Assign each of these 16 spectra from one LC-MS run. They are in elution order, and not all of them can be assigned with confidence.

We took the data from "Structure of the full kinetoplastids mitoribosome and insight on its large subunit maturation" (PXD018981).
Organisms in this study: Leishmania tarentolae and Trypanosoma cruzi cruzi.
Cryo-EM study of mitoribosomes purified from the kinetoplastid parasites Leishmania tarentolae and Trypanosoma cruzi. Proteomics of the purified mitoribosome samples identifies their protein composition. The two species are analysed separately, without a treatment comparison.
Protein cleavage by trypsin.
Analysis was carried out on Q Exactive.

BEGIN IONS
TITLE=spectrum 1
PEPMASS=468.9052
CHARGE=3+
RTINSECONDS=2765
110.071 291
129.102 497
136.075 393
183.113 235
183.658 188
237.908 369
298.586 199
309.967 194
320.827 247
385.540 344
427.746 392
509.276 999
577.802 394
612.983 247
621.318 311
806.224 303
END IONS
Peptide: YSHYVRPPTER
Confidence: probable, 90%
Lower-ranked matches: -
Intensity explained: 56%; Bonds covered: 4 of 10
Peak labels: 110.071 (imm. H), 136.075 (imm. Y), 385.540 (y9+++), 427.746 (y7++), 509.276 (y8++), 577.802 (y9++), 621.318 (y10++)

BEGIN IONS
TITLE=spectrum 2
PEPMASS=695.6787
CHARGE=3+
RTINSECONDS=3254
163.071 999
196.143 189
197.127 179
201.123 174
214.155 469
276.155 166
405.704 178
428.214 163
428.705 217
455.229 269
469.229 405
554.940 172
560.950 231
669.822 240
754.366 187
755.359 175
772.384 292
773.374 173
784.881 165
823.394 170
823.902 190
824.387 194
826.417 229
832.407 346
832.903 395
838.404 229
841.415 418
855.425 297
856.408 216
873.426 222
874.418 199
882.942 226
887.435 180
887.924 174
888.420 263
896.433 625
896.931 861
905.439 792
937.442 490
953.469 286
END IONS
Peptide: QIKGTEDTPDNRPQTQISG
Confidence: probable, 90%
Lower-ranked matches: -
Intensity explained: 60%; Bonds covered: 5 of 18
Peak labels: 163.071 (y2), 201.123 (IS internal), 214.155 (a2), 276.155 (y3), 428.214 (b8-H2O++), 428.705 (b8-NH3++), 669.822 (b12-NH3++), 754.366 (b7-H2O), 755.359 (b7-NH3), 772.384 (b7), 832.407 (b15-H2O++), 832.903 (b15-NH3++), 841.415 (b15++), 855.425 (b8-H2O), 856.408 (b8-NH3), 873.426 (b8), 896.433 (b16-H2O++), 896.931 (b16-NH3++), 905.439 (b16++)

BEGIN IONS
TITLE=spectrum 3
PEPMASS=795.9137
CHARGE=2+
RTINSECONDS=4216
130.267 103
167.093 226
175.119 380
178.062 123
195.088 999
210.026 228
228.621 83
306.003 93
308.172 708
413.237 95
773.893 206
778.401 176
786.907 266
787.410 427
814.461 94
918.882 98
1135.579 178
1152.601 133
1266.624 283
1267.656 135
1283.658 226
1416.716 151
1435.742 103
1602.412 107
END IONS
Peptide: GHIMSAYTTLQGRR
Confidence: probable, 90%
Lower-ranked matches: -
Intensity explained: 72%; Bonds covered: 4 of 13
Peak labels: 167.093 (a2), 175.119 (y1), 195.088 (b2), 308.172 (b3), 786.907 (precursor-H2O++), 787.410 (precursor-NH3++), 814.461 (y7-NH3), 1135.579 (y10-NH3), 1152.601 (y10), 1266.624 (y11-NH3), 1283.658 (y11), 1416.716 (b13)

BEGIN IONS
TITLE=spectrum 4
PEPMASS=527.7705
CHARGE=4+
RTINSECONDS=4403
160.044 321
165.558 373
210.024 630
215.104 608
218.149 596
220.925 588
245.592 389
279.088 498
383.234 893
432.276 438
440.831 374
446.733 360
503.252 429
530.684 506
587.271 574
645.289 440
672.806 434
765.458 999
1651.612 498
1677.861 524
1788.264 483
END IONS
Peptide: VDMKGNPHDSYVPHVTIAK
Confidence: possible, 60%
Lower-ranked matches: -
Peak labels: 215.104 (b2), 218.149 (y2), 383.234 (y7++), 432.276 (y4), 765.458 (y7)

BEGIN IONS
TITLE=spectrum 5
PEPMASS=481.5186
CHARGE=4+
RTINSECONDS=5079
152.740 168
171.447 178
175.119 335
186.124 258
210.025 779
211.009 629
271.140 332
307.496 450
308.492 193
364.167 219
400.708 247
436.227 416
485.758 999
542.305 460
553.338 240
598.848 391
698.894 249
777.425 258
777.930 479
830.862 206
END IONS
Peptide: GVNVSAAQLIVASGHTSRR
Confidence: probable, 90%
Lower-ranked matches: -
Intensity explained: 52%; Bonds covered: 8 of 18
Peak labels: 175.119 (y1), 271.140 (b3), 400.708 (y7++), 436.227 (y8++), 485.758 (y9++), 542.305 (y10++), 598.848 (y11++), 777.425 (y15++), 777.930 (y15++ isotope)

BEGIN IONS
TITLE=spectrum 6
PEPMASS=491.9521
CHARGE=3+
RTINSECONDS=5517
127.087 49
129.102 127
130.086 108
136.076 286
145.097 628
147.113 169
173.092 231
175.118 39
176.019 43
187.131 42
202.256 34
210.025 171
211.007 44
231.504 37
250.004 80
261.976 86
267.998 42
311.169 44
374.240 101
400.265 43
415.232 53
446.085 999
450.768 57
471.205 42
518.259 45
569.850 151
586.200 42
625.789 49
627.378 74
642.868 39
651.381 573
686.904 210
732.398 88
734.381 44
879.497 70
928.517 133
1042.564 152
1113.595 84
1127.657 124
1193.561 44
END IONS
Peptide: TAYLREIGPVNIK
Confidence: confident, 99%
Lower-ranked matches: -
Intensity explained: 52%; Bonds covered: 7 of 12
Peak labels: 129.102 (y1-H2O), 130.086 (y1-NH3), 136.076 (imm. Y), 145.097 (a2), 147.113 (y1), 173.092 (b2), 311.169 (PVN internal), 374.240 (y3), 415.232 (b7-H2O++), 569.850 (y10++), 627.378 (y6), 642.868 (y11-NH3++), 651.381 (y11++), 686.904 (y12++), 734.381 (b6)

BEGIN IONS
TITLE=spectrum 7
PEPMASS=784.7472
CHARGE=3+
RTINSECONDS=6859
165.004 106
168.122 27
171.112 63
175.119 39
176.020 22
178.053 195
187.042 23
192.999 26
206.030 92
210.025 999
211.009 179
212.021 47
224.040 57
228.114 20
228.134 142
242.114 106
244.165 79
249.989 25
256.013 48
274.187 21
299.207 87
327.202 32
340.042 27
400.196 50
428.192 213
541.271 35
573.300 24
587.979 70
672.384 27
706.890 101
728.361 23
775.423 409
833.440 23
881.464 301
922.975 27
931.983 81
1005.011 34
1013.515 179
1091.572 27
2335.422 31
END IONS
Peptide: GLGVYTPDHPQVPYRPLTWR
Confidence: probable, 90%
Lower-ranked matches: -
Intensity explained: 38%; Bonds covered: 9 of 19
Peak labels: 171.112 (b2), 175.119 (y1), 228.134 (b3), 299.207 (a4), 327.202 (b4), 573.300 (b6-H2O), 672.384 (y5), 706.890 (y11++), 775.423 (y12++), 881.464 (y14++), 922.975 (y15-H2O++), 931.983 (y15++), 1005.011 (y16-NH3++), 1013.515 (y16++), 1091.572 (y18++)

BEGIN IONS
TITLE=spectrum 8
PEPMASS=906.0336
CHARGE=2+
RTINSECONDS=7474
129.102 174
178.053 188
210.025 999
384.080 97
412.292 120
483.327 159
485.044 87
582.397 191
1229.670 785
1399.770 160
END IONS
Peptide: LGLKAVPPPLFGYPVSR
Confidence: possible, 60%
Lower-ranked matches: -
Peak labels: 412.292 (b4), 483.327 (b5), 582.397 (b6), 1229.670 (y11), 1399.770 (y13)

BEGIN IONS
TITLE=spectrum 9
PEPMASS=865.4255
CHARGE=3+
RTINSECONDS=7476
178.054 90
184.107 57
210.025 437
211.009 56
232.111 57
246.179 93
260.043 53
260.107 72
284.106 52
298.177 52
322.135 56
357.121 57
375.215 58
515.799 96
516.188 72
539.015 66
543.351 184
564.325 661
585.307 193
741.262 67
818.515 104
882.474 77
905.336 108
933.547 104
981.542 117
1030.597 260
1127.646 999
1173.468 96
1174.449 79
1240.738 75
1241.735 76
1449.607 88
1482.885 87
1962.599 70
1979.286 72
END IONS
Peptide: QMDWNTEQTGYLPPDFKPTVVK
Confidence: probable, 90%
Lower-ranked matches: -
Intensity explained: 70%; Bonds covered: 9 of 21; From protein: Uncharacterized protein (C3747_4g46, A0A2V2VTQ5); Protein positions: 102-123
Peak labels: 232.111 (a2), 246.179 (y2), 260.107 (b2), 298.177 (PTV internal), 357.121 (b3-H2O), 515.799 (y9++), 543.351 (y5), 564.325 (y10++), 585.307 (PPDFK internal), 818.515 (y7), 905.336 (b7), 933.547 (y8), 1030.597 (y9), 1127.646 (y10), 1173.468 (b10-H2O), 1174.449 (b10-NH3), 1240.738 (y11), 1241.735 (y11 isotope), 1449.607 (b12-H2O)

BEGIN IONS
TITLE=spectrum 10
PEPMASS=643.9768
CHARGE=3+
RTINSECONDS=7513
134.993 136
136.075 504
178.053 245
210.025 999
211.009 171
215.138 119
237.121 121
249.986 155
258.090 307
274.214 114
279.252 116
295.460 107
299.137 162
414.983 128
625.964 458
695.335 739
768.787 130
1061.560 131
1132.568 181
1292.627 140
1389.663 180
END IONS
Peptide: LTYYPC[+57.0215]AYELMQLHK
Confidence: probable, 90%
Lower-ranked matches: -
Intensity explained: 37%; Bonds covered: 5 of 14
Peak labels: 136.075 (imm. Y), 215.138 (b2), 695.335 (y11++), 1061.560 (y8), 1132.568 (y9), 1292.627 (y10), 1389.663 (y11)

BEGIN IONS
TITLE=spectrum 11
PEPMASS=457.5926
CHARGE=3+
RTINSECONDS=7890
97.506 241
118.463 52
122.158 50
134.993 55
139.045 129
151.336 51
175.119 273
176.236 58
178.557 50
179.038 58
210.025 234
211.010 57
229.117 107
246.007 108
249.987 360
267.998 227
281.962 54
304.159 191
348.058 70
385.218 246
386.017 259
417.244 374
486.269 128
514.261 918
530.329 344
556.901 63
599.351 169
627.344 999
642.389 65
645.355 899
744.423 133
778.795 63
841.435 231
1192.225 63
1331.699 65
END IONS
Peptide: RLDELVDLLER
Confidence: confident, 99%
Lower-ranked matches: -
Intensity explained: 67%; Bonds covered: 8 of 10
Peak labels: 175.119 (y1), 229.117 (LD internal), 304.159 (y2), 385.218 (b3), 417.244 (y3), 486.269 (a4), 514.261 (b4), 530.329 (y4), 599.351 (a5), 627.344 (b5), 645.355 (y5), 744.423 (y6), 841.435 (b7)

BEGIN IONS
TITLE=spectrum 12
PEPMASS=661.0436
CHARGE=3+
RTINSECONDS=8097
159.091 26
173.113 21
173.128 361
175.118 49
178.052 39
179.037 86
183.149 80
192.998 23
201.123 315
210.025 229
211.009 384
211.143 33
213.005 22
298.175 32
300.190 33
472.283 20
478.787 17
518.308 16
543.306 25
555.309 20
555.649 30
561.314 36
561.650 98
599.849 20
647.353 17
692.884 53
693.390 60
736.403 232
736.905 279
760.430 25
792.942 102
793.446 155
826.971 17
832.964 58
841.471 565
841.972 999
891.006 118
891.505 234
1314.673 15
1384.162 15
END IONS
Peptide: TVVPLSWLEQLRSPSLR
Confidence: confident, 99%
Lower-ranked matches: -
Intensity explained: 79%; Bonds covered: 10 of 16
Peak labels: 159.091 (imm. W), 173.128 (a2), 175.118 (y1), 183.149 (PL-CO internal), 201.123 (b2), 211.143 (PL internal), 298.175 (PLS internal), 300.190 (b3), 472.283 (y4), 478.787 (y8++), 543.306 (y9++), 561.314 (y14+++), 599.849 (y10++), 692.884 (y11++), 693.390 (y11++ isotope), 736.403 (y12++), 736.905 (y12++ isotope), 792.942 (y13++), 793.446 (y13++ isotope), 832.964 (y14-NH3++), 841.471 (y14++), 841.972 (y14++ isotope), 891.006 (y15++), 891.505 (y15++ isotope)

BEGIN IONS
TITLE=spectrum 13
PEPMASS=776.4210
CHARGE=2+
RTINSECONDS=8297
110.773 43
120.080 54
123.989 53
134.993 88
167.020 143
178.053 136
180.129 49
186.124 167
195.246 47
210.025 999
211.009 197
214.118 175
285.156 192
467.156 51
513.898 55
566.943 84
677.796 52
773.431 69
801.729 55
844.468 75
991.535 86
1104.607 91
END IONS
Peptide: NVAYIFAAWAGLQK
Confidence: probable, 90%
Lower-ranked matches: -
Intensity explained: 28%; Bonds covered: 5 of 13
Peak labels: 120.080 (imm. F), 186.124 (a2), 214.118 (b2), 285.156 (b3), 773.431 (y7), 844.468 (y8), 991.535 (y9)

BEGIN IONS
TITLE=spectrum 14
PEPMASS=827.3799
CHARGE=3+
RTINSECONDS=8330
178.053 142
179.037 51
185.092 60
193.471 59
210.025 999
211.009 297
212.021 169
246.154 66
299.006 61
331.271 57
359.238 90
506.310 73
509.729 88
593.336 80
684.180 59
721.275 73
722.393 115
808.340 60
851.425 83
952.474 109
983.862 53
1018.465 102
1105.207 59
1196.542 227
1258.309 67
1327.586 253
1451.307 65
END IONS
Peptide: QSDYASSLTTVMDETEESFIAR
Confidence: probable, 90%
Lower-ranked matches: -
Intensity explained: 32%; Bonds covered: 9 of 21
Peak labels: 246.154 (y2), 359.238 (y3), 506.310 (y4), 593.336 (y5), 721.275 (b7-H2O), 722.393 (y6), 851.425 (y7), 952.474 (y8), 1196.542 (y10), 1327.586 (y11)

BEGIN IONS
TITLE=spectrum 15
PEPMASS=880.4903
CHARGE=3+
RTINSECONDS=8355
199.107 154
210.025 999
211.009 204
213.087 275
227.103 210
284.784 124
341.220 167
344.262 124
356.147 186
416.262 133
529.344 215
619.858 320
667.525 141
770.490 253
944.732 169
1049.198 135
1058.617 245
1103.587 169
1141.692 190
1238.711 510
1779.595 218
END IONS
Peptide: VLQFVKEITPDMPEELQILLQR
Confidence: probable, 90%
Lower-ranked matches: -
Intensity explained: 43%; Bonds covered: 6 of 21
Peak labels: 341.220 (b3), 356.147 (PEE internal), 416.262 (y3), 529.344 (y4), 619.858 (y10++), 770.490 (y6), 1058.617 (b9), 1103.587 (b19-H2O++), 1238.711 (y10)

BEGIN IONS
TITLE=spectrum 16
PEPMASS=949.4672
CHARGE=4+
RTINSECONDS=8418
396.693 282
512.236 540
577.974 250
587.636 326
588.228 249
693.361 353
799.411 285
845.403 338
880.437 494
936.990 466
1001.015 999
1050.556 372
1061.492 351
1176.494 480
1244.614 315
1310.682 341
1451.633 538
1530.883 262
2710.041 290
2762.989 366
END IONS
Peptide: KAALEDGAKESLTAPNYLQVLMGFADESAYVYDSK
Confidence: probable, 90%
Lower-ranked matches: -
Intensity explained: 62%; Bonds covered: 10 of 34
Peak labels: 512.236 (y4), 693.361 (b14++), 845.403 (y7), 880.437 (b17++), 936.990 (b18++), 1001.015 (b19++), 1050.556 (b20++), 1061.492 (y9), 1176.494 (y10), 1451.633 (y13)